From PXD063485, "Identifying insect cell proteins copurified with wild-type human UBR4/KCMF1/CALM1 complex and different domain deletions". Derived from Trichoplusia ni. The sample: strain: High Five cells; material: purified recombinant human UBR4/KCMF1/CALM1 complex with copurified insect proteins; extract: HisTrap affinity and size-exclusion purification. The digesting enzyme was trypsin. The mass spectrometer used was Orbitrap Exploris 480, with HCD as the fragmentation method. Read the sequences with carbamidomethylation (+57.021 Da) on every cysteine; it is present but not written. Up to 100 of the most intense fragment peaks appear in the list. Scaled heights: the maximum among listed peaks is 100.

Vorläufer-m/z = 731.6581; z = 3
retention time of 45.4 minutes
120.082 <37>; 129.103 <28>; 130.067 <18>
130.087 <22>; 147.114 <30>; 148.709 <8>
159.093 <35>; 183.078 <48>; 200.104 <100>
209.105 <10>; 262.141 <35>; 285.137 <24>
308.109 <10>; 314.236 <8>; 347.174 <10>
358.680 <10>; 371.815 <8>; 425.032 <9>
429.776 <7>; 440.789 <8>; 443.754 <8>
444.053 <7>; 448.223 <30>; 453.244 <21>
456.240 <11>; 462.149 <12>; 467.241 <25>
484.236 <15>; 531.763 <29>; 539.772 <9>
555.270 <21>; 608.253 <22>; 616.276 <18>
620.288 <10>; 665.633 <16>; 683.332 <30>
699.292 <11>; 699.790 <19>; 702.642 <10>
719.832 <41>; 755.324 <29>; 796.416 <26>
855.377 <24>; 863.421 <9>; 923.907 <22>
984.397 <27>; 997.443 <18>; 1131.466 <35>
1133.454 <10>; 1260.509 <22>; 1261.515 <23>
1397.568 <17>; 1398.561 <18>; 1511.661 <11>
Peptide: AQFHAQIHEFNDFCWDK
ID confidence: 99%
Modified residues: only the fixed ones
Monoisotopic mass: 2191.9534 Da
Error: -0.4 ppm
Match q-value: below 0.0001
Organism: Trichoplusia ni
Neutral mass: 2191.952 Da
Residues the ladder does not order: A1-Q2, N11-D12
Ions assigned: {"147.114": "y1", "262.141": "y2", "448.223": "y3", "608.253": "y4", "755.324": "y5", "984.397": "y7", "1131.466": "y8", "1260.509": "y9", "1397.568": "y10", "699.292": "y10++", "855.377": "y13++", "923.907": "y14++", "616.276": "y14+++", "997.443": "y15++", "200.104": "b2", "347.174": "b3", "484.236": "b4", "555.270": "b5", "683.332": "b6", "796.416": "b7", "467.241": "b8++", "531.763": "b9++", "719.832": "b12++", "129.103": "y1-H2O", "130.087": "y1-NH3", "183.078": "b2-NH3", "456.240": "a4", "209.105": "int(HA)", "285.137": "int(FH)", "308.109": "int(FC)", "462.149": "int(CWD)", "120.082": "imm(F)", "159.093": "imm(W)", "1261.515": "y9 M+1", "1398.561": "y10 M+1"}